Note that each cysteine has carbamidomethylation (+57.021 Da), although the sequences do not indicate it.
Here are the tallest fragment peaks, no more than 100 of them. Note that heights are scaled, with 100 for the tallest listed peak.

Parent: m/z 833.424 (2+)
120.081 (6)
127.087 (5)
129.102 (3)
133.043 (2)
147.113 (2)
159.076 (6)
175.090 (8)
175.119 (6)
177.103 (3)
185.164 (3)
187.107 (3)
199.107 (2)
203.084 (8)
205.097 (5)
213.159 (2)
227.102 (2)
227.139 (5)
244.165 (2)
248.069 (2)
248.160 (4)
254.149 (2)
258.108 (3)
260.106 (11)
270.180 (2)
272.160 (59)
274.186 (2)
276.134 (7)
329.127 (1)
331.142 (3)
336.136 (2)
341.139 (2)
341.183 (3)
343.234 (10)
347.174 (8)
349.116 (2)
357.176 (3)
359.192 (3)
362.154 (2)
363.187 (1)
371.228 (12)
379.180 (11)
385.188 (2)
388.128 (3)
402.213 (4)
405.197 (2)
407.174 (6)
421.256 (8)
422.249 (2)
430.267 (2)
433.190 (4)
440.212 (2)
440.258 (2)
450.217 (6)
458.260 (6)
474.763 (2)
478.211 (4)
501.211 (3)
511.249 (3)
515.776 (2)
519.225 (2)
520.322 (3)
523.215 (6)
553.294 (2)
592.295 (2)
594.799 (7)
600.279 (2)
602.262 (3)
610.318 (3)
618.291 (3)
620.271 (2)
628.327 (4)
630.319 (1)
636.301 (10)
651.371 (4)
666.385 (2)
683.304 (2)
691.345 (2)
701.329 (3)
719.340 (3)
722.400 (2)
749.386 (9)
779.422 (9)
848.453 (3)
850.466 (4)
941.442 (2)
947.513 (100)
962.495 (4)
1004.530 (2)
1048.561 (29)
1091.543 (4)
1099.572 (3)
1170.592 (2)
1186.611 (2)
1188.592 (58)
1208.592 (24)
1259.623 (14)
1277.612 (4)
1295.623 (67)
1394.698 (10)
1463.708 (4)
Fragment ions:
  120.081 imm. F
  133.043 imm. C(cam)
  159.076 b2
  175.119 y1
  185.164 internal LV-CO
  187.107 internal VS
  199.107 internal TP
  213.159 internal LV
  244.165 a3
  248.069 internal SC
  254.149 b3-H2O
  270.180 internal GLV
  272.160 b3
  274.186 y2
  331.142 internal AGAM
  343.234 a4
  349.116 internal SCT
  371.228 b4
  421.256 y3
  430.267 a5
  458.260 b5
  515.776 y10-H2O++
  520.322 y4
  600.279 b6-H2O
  618.291 b6
  651.371 y5
  691.345 a7
  701.329 b7-H2O
  719.340 b7
  722.400 y6
  779.422 y7
  850.466 y8
  947.513 y9
  1048.561 y10
  1208.592 y11
  1277.612 y12-H2O
  1295.623 y12
  1394.698 y13
Ranked matches:
- TGLVSCTPAGAMVFVR, probability 99%
Molecular formula: C72H120N20O21S2 | Share of listed intensity explained: 58% | Cleavages seen: 14 of 15 | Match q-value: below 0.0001 | Precursor neutral mass: 1664.833 Da | Residues whose order the peaks leave open: T1-G2
Likely also present: AMGFAPENVILCDTK, charge 2, m/z 833.40; its peaks: y1 147.113, b2 203.084, y2 248.160, b3 260.106, y3 363.187, b4 407.174, b5 478.211, y4 523.215, y5 636.301, y6 749.386, y7 848.453, y8 962.495, y9 1091.543, y10 1188.592, y11 1259.623

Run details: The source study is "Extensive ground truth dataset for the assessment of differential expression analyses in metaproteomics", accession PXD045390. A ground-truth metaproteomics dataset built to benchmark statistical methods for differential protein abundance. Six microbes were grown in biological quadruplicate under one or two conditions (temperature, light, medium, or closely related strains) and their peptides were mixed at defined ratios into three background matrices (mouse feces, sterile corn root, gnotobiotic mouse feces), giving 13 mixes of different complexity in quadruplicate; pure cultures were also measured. Digestion of the proteins employed trypsin. MS instrument: Orbitrap Exploris 480 | fragmentation: HCD.